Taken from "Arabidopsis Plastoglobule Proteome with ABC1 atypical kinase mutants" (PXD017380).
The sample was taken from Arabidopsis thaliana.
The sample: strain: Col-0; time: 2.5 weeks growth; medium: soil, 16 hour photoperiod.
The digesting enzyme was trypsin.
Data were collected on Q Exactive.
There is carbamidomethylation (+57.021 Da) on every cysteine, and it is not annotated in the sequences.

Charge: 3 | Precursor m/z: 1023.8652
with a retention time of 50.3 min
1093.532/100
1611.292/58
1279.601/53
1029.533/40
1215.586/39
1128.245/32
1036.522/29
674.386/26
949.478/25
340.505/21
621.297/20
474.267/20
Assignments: y(4) 474.267; b(5) 621.297; y(6) 674.386; b(9) 949.478; y(11)-CH4SO 1029.533; y(10) 1036.522; y(11) 1093.532; y(12) 1279.601
Hits:
- VDDKYAIGSLAFAGVVALWGSAGM[Oxidation]ISAIDR 0.60
Neutral mass: 3068.574 Da